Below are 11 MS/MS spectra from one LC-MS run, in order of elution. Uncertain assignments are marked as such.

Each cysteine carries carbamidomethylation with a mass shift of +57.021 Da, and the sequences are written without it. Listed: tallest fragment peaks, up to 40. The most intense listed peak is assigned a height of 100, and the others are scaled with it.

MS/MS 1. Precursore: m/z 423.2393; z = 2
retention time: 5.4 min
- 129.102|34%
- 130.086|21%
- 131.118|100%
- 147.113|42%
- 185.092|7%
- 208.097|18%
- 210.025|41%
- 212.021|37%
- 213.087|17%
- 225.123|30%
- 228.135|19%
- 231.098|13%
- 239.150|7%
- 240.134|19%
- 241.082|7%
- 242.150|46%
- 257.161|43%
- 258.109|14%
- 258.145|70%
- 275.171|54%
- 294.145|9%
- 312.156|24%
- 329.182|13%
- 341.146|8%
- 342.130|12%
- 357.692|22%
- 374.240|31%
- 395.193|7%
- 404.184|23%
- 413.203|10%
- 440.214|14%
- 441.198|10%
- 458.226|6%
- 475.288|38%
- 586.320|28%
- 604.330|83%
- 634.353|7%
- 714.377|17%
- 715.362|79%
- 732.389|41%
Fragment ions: 147.113 [y1] | 275.171 [y2] | 374.240 [y3] | 475.288 [y4] | 604.330 [y5] | 732.389 [y6] | 242.150 [b2] | 129.102 [y1-18] | 130.086 [y1-17] | 257.161 [y2-18] | 258.145 [y2-17] | 586.320 [y5-18] | 714.377 [y6-18] | 715.362 [y6-17] | 357.692 [y6-18^2+] | 225.123 [b2-17] | 213.087 [internal ET-18] | 228.135 [internal VQ] | 231.098 [internal ET] | 258.109 [internal QE] | 329.182 [internal TVQ] | 458.226 [internal QETV]
Peptide call: LQETVQK [high]
Mods: none
Mass error: -1.6 ppm
Precursor neutral mass: 844.464 Da

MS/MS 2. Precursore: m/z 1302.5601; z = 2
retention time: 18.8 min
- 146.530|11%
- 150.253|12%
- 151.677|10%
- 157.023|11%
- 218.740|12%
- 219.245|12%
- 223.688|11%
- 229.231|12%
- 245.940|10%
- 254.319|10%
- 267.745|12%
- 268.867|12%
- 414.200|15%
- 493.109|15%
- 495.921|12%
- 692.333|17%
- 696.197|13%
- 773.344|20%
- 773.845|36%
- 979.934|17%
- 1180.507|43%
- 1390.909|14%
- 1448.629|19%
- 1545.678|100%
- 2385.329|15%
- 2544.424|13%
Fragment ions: 692.333 [y5] | 1180.507 [y10] | 1448.629 [y13] | 1545.678 [y14] | 773.344 [y14^2+] | 979.934 [y18^2+] | 414.200 [internal PSTQ] | 773.845 [y14^2+ isotope]
Peptide call: TCSAPEPSTQPPGNPCSGSPYEQR [low]
Precursor neutral mass: 2603.106 Da

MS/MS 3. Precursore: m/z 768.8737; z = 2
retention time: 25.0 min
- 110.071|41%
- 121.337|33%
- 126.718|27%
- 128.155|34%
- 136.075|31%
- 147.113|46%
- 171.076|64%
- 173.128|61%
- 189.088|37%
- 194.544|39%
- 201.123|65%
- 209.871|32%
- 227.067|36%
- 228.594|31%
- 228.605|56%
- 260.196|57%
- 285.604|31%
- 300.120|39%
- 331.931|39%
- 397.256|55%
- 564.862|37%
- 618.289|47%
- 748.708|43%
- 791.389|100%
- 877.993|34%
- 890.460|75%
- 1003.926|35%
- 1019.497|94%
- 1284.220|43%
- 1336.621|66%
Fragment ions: 147.113 [y1] | 260.196 [y2] | 397.256 [y3] | 791.389 [y6] | 890.460 [y7] | 1019.497 [y8] | 618.289 [y10^2+] | 1336.621 [y11] | 201.123 [b2] | 173.128 [a2] | 171.076 [internal ST-18] | 189.088 [internal ST] | 110.071 [imm(H)]
Peptide call: ISTSEEVCSFHLK [high]
Mods: only the fixed ones
Mass error: +2.5 ppm
Precursor neutral mass: 1535.733 Da

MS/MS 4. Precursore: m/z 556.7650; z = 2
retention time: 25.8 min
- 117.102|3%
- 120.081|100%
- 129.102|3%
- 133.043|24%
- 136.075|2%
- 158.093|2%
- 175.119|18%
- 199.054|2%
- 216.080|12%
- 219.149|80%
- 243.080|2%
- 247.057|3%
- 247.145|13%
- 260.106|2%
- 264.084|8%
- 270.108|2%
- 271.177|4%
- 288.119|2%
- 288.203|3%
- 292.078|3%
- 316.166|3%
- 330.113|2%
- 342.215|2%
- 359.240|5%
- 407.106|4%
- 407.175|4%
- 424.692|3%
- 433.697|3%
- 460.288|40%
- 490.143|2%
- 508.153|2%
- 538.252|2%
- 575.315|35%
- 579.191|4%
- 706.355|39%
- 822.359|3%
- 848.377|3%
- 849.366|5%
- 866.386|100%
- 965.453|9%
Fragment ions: 175.119 [y1] | 288.203 [y2] | 359.240 [y3] | 460.288 [y4] | 575.315 [y5] | 706.355 [y6] | 866.386 [y7] | 433.697 [y7^2+] | 965.453 [y8] | 247.145 [b2] | 407.175 [b3] | 158.093 [y1-17] | 271.177 [y2-17] | 342.215 [y3-17] | 848.377 [y7-18] | 849.366 [y7-17] | 424.692 [y7-18^2+] | 219.149 [a2] | 260.106 [internal VC] | 264.084 [internal CM-28] | 270.108 [internal DTA-18] | 288.119 [internal DTA] | 292.078 [internal CM] | 407.106 [internal CMD] | 508.153 [internal CMDT] | 120.081 [imm(F)] | 133.043 [imm(C(cam))]
Peptide call: FVCMDTALR [high]
Mods: only the fixed ones
Mass error: +0.0 ppm
Precursor neutral mass: 1111.515 Da

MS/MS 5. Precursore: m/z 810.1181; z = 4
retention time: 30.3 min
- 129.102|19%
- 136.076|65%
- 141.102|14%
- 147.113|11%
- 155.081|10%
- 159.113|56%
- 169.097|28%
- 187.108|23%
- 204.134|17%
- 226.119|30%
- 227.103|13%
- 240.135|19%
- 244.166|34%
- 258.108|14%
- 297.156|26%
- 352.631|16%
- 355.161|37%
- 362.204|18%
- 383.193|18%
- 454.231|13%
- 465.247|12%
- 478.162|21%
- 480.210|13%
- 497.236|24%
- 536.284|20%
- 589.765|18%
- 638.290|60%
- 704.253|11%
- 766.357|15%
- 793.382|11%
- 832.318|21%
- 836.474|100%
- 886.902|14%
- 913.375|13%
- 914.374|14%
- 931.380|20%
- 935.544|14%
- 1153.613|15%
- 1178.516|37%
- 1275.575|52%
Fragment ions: 147.113 [y1] | 204.134 [y2] | 362.204 [y4] | 766.357 [y7] | 1178.516 [y11] | 589.765 [y11^2+] | 1275.575 [y12] | 638.290 [y12^2+] | 478.162 [b4] | 704.253 [b6] | 832.318 [b7] | 931.380 [b8] | 129.102 [y1-18] | 187.108 [y2-17] | 913.375 [b8-18] | 226.119 [internal APG] | 240.135 [internal PAA] | 297.156 [internal APQ] | 355.161 [internal PEQ] | 383.193 [internal PGVE] | 454.231 [internal PEQV] | 465.247 [internal PAAPQ] | 497.236 [internal PGVEN] | 536.284 [internal PAAPQA] | 914.374 [b8-18 isotope]
Peptide call: CSETPEQVPAAPQAPGVENPPEADCMIGTGK [fairly high]
Mods: only the fixed ones
Mass error: +0.3 ppm
Precursor neutral mass: 3236.443 Da

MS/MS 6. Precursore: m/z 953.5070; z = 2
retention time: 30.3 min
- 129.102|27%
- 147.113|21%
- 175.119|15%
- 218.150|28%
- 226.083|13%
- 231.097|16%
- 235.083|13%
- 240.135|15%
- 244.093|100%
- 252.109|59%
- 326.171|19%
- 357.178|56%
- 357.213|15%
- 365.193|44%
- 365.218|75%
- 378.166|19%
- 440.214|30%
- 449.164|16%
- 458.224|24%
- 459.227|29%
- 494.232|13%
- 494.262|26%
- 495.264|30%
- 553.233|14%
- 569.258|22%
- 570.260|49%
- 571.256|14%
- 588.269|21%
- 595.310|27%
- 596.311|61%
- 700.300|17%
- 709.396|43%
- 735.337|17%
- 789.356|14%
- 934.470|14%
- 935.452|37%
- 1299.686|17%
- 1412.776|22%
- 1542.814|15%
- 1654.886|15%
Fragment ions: 147.113 [y1] | 1299.686 [y13] | 1412.776 [y14] | 1654.886 [y16] | 252.109 [b2] | 365.193 [b3] | 494.232 [b4] | 129.102 [y1-18] | 235.083 [b2-17]
Peptide call: NHLELGGLILTSGEHTSK [fairly high]
Mods: none
Mass error: +2.0 ppm
Precursor neutral mass: 1904.999 Da

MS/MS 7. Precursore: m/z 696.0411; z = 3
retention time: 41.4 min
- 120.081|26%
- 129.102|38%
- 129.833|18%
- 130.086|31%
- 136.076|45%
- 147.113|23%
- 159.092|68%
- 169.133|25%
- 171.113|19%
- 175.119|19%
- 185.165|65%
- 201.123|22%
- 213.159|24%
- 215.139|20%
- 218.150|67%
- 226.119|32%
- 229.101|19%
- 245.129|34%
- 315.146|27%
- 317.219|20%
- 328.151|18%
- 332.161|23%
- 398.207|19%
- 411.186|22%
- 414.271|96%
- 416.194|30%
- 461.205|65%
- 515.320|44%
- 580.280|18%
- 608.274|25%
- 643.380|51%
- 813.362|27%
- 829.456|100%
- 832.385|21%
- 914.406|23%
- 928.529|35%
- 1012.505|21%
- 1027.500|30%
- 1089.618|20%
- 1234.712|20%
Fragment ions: 147.113 [y1] | 218.150 [y2] | 317.219 [y3] | 414.271 [y4] | 515.320 [y5] | 643.380 [y6] | 829.456 [y7] | 928.529 [y8] | 201.123 [b2] | 129.102 [y1-18] | 130.086 [y1-17] | 813.362 [b8-18] | 1027.500 [b10-18] | 171.113 [internal VA] | 185.165 [internal LV-28] | 213.159 [internal LV] | 215.139 [internal LT] | 315.146 [internal WQ] | 328.151 [internal PTE] | 416.194 [internal WQT] | 159.092 [imm(W)]
Peptide call: ISDPTETSLTLVWQTPVAK [high]
Mods: none
Mass error: +1.0 ppm
Precursor neutral mass: 2085.101 Da

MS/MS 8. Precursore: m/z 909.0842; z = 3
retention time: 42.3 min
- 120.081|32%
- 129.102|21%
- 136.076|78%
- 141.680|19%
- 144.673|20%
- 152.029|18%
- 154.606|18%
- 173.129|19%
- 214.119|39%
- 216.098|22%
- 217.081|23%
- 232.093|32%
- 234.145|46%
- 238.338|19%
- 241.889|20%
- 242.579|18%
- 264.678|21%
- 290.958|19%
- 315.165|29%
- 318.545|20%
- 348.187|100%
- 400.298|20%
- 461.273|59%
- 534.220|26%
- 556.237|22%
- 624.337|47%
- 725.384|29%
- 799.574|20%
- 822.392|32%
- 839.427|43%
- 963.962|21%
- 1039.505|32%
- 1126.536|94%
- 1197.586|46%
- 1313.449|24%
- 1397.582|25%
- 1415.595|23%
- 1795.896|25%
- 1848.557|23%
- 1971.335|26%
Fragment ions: 234.145 [y2] | 348.187 [y3] | 461.273 [y4] | 624.337 [y5] | 725.384 [y6] | 839.427 [y7] | 1039.505 [y9] | 1126.536 [y10] | 1197.586 [y11] | 214.119 [b3] | 1415.595 [b15] | 129.102 [y1-18] | 1397.582 [b15-18] | 216.098 [internal NT] | 217.081 [internal SE] | 232.093 [internal SGS] | 315.165 [internal LNS] | 120.081 [imm(F)] | 136.076 [imm(Y)]
Peptide call: GGVEGSFGSWGYSGSLASEANTYLNSK [fairly high]
Mods: none
Mass error: +0.2 ppm
Precursor neutral mass: 2724.231 Da

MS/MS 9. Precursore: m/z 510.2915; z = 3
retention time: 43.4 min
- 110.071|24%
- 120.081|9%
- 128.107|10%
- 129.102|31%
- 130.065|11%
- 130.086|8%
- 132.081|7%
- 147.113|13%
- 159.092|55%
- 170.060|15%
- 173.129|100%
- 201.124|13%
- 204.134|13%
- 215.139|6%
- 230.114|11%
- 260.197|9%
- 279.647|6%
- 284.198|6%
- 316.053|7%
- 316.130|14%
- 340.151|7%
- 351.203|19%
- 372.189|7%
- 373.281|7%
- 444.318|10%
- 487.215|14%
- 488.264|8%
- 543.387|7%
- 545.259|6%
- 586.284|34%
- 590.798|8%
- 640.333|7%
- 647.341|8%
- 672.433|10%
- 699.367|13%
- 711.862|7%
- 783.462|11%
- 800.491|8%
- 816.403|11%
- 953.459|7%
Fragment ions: 147.113 [y1] | 260.197 [y2] | 373.281 [y3] | 444.318 [y4] | 543.387 [y5] | 672.433 [y6] | 800.491 [y7] | 230.114 [b2] | 545.259 [b5] | 129.102 [y1-18] | 130.086 [y1-17] | 783.462 [y7-17] | 640.333 [b6-18]
Peptide call: TQLDSLAQEVALLK [high]
Mods: none
Mass error: +1.2 ppm
Precursor neutral mass: 1527.853 Da

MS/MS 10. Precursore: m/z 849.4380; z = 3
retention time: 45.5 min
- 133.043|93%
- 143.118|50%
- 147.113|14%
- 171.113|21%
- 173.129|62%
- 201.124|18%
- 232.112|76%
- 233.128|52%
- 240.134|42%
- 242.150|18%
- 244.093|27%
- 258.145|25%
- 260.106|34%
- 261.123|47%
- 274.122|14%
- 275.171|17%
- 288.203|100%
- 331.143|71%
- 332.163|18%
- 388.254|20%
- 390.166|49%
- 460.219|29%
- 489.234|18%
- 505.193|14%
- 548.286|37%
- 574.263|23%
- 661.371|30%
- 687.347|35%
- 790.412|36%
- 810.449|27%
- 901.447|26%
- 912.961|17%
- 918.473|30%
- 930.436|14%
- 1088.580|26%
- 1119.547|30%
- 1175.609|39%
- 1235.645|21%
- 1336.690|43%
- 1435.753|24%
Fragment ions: 147.113 [y1] | 275.171 [y2] | 388.254 [y3] | 548.286 [y4] | 661.371 [y5] | 790.412 [y6] | 918.473 [y7] | 1088.580 [y9] | 1175.609 [y10] | 201.124 [b2] | 258.145 [y2-17] | 901.447 [y7-17] | 173.129 [a2] | 332.163 [internal PYA] | 460.219 [internal PYAQ] | 574.263 [internal PYAQN] | 687.347 [internal PYAQNI] | 133.043 [imm(C(cam))]
Peptide call: SLPYAQNIQDQLSGLQELCLQK [fairly high]
Mods: only the fixed ones
Mass error: +3.0 ppm
Precursor neutral mass: 2545.292 Da

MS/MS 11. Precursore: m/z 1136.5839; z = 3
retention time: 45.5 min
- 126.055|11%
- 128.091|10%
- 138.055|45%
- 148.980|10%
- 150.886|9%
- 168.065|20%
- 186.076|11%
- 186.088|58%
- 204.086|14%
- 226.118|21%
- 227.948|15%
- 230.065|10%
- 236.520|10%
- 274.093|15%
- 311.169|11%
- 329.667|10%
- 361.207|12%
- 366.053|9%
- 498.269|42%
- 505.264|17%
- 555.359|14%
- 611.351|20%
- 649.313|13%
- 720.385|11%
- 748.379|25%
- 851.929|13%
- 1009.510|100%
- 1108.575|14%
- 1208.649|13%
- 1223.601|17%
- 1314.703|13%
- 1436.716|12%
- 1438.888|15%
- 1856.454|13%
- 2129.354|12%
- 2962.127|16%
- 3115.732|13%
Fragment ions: 361.207 [y3] | 498.269 [y4] | 611.351 [y5] | 1009.510 [y8] | 505.264 [y8^2+] | 1108.575 [y9] | 1223.601 [y10] | 1436.716 [y12] | 186.088 [b2] | 1208.649 [b12] | 226.118 [internal PQ] | 649.313 [internal PWDIH] | 748.379 [internal PWDIHV]
Peptide call: ANLGPQLTQVSVLQYGSNTNVDVPWDIHVDK [fairly high]
Mods: none
Mass error: +4.1 ppm
Precursor neutral mass: 3406.730 Da

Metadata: The digesting enzyme was trypsin. Which instrument? Q Exactive.